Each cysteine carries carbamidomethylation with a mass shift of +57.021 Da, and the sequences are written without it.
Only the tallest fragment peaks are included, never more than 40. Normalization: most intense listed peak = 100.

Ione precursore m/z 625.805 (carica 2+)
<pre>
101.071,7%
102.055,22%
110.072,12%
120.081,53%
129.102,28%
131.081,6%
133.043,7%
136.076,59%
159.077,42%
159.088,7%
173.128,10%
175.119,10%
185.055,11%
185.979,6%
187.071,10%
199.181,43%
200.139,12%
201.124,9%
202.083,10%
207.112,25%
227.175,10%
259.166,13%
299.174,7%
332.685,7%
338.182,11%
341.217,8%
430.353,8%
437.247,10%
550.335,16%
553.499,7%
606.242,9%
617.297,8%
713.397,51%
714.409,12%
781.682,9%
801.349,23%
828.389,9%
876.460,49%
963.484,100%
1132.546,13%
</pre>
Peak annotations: [(963.484, "y7"), (136.076, "Y immonium"), (713.397, "y5"), (876.460, "y6"), (159.077, "b2"), (102.055, "E immonium"), (550.335, "y4"), (1132.546, "y9-NH3"), (338.182, "y2"), (187.071, "internal GE"), (175.119, "y1"), (437.247, "y3"), (617.297, "prec-NH3^2+"), (131.081, "a2")]
Proposed sequence: TGESYYLVYR (0.99)
Calculated monoisotopic mass: 1249.5979 Da | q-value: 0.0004 | From protein: RanBD1 domain-containing protein (GSPATT00008314001, A0CM18) | Residues: 180-189 | Protein's organism: Paramecium tetraurelia | Order taken from the database: T1-G2

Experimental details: Sample species: Paramecium tetraurelia. Digestion of the proteins employed trypsin. MS used: timsTOF Pro 2.